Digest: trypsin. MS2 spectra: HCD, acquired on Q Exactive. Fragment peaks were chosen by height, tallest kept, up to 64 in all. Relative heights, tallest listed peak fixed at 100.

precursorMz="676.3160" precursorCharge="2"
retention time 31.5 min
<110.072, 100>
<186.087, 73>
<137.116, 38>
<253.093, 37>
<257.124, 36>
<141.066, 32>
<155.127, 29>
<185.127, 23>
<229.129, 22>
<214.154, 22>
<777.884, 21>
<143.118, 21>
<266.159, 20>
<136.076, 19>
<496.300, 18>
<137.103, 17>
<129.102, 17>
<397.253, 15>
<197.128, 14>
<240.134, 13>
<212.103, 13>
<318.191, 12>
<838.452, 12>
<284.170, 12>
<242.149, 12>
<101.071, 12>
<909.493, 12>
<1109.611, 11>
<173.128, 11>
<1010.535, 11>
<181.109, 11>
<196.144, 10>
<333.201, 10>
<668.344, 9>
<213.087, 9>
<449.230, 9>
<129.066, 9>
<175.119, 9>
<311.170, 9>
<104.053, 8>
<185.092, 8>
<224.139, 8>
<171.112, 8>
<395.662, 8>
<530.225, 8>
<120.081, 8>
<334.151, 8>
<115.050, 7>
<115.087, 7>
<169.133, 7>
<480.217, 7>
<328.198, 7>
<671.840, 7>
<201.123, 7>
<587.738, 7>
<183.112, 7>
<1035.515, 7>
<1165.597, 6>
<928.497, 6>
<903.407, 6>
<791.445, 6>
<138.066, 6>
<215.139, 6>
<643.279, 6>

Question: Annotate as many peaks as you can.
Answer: y1 +K(+8) (155.127), y2 +Y (318.191), y3 +M (449.230), b2 +HD (253.093), b5 +VGA (480.217), b6 +Y (643.279), b7²⁺ +M(ox) (395.662), b8 +L (903.407), y1-H2O (137.116), b3-H2O (334.151), imm(M) (104.053), imm(H) (110.072), imm(Y) (136.076)

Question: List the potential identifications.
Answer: HDVGAYM(ox)LMYK(+8), high, 99%

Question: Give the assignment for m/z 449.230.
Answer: m/z 449.230 is labelled y3, which refers to the last 3 residues (MYK), charge 1+.